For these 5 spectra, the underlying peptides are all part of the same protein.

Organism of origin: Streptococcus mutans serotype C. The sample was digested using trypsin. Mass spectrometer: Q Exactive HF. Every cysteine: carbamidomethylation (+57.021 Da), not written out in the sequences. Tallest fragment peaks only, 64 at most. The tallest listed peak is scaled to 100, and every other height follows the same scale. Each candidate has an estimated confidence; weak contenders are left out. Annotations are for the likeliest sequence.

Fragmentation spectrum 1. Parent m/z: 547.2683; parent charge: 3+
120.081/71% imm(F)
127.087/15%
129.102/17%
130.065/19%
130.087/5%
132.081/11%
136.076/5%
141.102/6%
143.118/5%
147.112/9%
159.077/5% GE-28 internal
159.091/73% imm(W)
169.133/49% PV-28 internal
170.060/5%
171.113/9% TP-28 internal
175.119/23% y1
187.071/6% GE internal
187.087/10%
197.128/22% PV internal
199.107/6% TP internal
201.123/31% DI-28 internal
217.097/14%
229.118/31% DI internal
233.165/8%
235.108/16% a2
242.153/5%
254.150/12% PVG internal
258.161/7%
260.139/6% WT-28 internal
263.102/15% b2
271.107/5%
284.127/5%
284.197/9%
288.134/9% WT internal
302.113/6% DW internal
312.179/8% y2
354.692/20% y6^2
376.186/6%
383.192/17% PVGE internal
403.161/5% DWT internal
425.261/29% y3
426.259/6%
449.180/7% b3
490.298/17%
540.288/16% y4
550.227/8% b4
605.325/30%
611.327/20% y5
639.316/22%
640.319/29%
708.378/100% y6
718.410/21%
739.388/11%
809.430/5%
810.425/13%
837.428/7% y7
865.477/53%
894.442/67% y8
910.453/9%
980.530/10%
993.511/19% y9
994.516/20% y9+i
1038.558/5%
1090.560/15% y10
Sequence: FDWTPVGEPADIHR
Probability: 0.99

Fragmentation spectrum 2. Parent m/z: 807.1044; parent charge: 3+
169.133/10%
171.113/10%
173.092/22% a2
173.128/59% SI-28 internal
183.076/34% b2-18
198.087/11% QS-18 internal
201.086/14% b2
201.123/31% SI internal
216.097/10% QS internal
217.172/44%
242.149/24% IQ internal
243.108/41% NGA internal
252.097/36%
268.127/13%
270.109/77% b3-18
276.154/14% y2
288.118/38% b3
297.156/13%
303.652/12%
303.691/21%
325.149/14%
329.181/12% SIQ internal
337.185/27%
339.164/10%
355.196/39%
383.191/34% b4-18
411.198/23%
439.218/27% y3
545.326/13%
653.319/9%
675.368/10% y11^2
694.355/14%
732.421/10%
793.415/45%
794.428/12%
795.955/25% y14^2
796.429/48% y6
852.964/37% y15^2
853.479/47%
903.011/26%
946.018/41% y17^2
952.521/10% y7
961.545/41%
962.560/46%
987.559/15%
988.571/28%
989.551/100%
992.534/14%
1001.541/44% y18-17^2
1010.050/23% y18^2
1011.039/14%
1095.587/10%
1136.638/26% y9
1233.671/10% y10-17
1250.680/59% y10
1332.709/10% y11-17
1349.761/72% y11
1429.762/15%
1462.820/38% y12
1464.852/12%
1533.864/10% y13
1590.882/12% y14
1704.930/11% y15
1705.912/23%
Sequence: EASIQSVNGAIVNALRPFLYEK
Probability: 0.99

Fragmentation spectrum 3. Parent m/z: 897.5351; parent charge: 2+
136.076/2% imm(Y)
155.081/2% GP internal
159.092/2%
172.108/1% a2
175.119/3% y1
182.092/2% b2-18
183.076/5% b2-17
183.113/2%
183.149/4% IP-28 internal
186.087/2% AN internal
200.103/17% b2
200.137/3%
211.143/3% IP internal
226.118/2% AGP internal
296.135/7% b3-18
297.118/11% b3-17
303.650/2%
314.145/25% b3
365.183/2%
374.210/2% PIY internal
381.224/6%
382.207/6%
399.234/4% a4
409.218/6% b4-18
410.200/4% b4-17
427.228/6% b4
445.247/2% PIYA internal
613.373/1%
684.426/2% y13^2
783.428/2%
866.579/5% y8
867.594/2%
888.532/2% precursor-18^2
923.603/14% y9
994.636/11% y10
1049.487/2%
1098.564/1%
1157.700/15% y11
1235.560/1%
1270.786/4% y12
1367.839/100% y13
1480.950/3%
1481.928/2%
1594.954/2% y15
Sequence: QANIPIYAGPLALALIR
Probability: 0.99

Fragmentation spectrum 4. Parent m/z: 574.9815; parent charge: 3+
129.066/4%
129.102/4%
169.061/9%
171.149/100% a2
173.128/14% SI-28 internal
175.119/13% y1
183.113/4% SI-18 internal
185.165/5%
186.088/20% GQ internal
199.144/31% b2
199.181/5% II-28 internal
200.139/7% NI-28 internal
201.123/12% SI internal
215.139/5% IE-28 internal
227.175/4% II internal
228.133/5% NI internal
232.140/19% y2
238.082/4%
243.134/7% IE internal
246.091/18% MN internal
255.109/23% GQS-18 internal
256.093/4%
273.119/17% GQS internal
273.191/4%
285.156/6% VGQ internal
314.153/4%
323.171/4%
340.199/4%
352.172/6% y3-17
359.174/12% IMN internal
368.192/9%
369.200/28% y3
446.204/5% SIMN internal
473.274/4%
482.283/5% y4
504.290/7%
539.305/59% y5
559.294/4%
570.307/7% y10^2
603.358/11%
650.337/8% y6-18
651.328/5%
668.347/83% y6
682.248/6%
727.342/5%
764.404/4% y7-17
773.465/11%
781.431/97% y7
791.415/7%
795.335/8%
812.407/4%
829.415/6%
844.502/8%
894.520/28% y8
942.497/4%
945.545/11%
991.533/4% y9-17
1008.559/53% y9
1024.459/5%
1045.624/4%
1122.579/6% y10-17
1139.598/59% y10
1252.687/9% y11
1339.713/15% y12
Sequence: VVGQSIMNIIEGIHGR
Probability: 0.99

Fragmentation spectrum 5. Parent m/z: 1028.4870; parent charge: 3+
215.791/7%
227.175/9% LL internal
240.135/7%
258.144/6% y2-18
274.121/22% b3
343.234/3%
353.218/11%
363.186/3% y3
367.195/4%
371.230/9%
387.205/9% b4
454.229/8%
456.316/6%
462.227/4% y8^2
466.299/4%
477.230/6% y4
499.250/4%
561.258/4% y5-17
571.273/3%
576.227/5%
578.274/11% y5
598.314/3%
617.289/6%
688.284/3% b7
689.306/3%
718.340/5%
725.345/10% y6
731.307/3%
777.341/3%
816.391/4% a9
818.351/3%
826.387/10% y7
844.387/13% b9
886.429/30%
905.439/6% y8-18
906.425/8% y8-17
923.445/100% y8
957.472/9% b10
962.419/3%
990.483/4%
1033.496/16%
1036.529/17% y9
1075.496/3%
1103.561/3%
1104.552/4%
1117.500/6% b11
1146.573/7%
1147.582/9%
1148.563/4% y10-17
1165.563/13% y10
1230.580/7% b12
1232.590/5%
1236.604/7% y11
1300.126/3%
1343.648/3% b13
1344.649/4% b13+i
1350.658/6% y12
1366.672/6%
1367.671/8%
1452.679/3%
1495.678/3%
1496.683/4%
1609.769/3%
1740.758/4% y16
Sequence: MAALGEDGVLCLLSDSTNAEIPTFTNSEK
Probability: 0.99

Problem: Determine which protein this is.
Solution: Ribonuclease J (rnj, A0AAX1K145).

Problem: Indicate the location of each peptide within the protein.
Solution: QANIPIYAGPLALALIR (91-107), FDWTPVGEPADIHR (169-182), MAALGEDGVLCLLSDSTNAEIPTFTNSEK (183-211), VVGQSIMNIIEGIHGR (212-227), EASIQSVNGAIVNALRPFLYEK (522-543).

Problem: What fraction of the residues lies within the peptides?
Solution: Coverage 18% (98/560 residues).